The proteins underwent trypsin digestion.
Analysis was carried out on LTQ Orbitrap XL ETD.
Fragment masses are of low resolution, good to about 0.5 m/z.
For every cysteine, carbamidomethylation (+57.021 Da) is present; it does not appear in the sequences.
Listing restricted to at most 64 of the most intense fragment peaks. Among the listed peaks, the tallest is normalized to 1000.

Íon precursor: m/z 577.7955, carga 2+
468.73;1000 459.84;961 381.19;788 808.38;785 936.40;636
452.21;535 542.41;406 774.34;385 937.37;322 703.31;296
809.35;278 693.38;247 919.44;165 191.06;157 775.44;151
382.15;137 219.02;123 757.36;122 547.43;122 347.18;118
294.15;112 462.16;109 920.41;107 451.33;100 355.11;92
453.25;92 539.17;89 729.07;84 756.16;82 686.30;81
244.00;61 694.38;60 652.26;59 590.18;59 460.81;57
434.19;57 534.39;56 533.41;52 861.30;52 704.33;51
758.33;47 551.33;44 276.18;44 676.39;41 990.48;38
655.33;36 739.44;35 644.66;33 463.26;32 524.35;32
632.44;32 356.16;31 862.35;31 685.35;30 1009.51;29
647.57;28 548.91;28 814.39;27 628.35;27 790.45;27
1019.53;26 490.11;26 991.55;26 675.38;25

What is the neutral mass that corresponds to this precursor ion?
Result 1153.576 Da; calc: (m/z − 1.00728) × 2.

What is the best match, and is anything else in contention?
AFQDQLASFK, probability 99%

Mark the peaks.
a2 (191.06), b2 (219.02), y2-H2O (276.18), y2 (294.15), b3 (347.18), y3 (381.19), y3 M+1 (382.15), y4 (452.21), y4 M+1 (453.25), y8-H2O++ (459.84), b4 (462.16), b4 M+1 (463.26), y8++ (468.73), y9++ (542.41), b5 (590.18), y6-NH3 (676.39), b6-H2O (685.35), b6-NH3 (686.30), y6 (693.38), y6 M+1 (694.38), b6 (703.31), b6 M+1 (704.33), b7-NH3 (757.36), b7-NH3 M+1 (758.33), b7 (774.34), b7 M+1 (775.44), y7-H2O (790.45), y7 (808.38), y7 M+1 (809.35), b8 (861.30), b8 M+1 (862.35), y8-NH3 (919.44), y8-NH3 M+1 (920.41), y8 (936.40), y8 M+1 (937.37), b9-H2O (990.48)

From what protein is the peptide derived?
C2 domain-containing protein (TCDM_11424, V5B4V3), residues 276 to 285.

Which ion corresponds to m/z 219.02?
Peak m/z 219.02 -> b2: the first 2 residues (AF), charge 1+.

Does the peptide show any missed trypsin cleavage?
Zero.

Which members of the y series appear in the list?
y2, y3, y4, y6, y7, y8 and y9.